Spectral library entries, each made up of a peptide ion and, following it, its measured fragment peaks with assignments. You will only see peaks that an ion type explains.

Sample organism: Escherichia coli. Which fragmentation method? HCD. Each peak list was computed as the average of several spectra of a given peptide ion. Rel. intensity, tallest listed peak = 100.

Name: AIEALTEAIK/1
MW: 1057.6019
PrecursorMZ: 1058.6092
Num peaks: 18
86.097 19 immonium L/I
129.102 11 y_1-H2O
147.113 18 y_1
157.134 13 a_2
185.129 38 b_2
302.134 12 internal TEA
331.233 19 y_3
385.206 100 b_4
460.275 12 y_4
470.301 11 a_5
498.288 37 b_5
561.324 40 y_5
581.330 20 b_6-H2O
599.338 12 b_6
710.367 46 b_7-H2O
781.406 17 b_8-H2O
799.414 38 b_8
874.499 12 y_8
ID confidence: 0.99

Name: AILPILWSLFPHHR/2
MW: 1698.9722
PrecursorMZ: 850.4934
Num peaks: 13
120.081 100 immonium F
157.134 37 a_2
159.092 37 immonium W
175.120 59 y_1
185.129 69 b_2
546.294 56 y_4
693.363 31 y_5
701.894 27 y_11 2+
893.477 52 y_7
894.466 23 y_7 isotope
1079.561 64 y_8
1192.648 37 y_9
1402.782 48 y_11
ID confidence: 0.99

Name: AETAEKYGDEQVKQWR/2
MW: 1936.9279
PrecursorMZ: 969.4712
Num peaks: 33
173.092 21 a_2
175.119 26 y_1
201.087 28 b_2
240.134 29 internal EK-H2O
258.145 10 internal EK
284.124 22 b_3-H2O
355.161 24 b_4-H2O
361.198 19 y_2
373.172 18 b_4
474.220 7 a_5
484.203 14 b_5-H2O
489.257 26 y_3
502.215 22 b_5
617.352 26 y_4
630.307 8 b_6
716.419 13 y_5
718.867 34 y_11 2+
775.362 14 b_7-H2O
783.388 15 y_12 2+
793.373 33 b_7
818.906 15 y_13 2+
844.478 17 y_6
869.431 34 y_14 2+
960.472 31 p-H2O 2+
960.967 42 p-H2O 2+ isotope
965.421 18 b_9
973.521 44 y_7
1088.546 15 y_8
1145.571 88 y_9
1308.634 100 y_10
1436.728 30 y_11
1449.681 7 b_13
1565.770 14 y_12
ID confidence: 0.99

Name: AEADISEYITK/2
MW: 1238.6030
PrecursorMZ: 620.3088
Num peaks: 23
86.097 36 immonium L/I
102.055 27 immonium E
129.102 14 y_1-H2O
130.086 9 y_1-NH3
136.076 12 immonium Y
147.113 14 y_1
173.092 100 a_2
187.072 5 internal AD
201.087 100 b_2
201.123 10 internal IS
215.139 7 internal IT
217.082 7 internal SE
248.161 25 y_2
272.124 11 b_3
361.244 13 y_3
380.145 16 internal SEY
387.151 15 b_4
524.308 14 y_4
653.351 8 y_5
740.383 43 y_6
853.467 16 y_7
968.494 18 y_8
1039.531 32 y_9
ID confidence: 0.99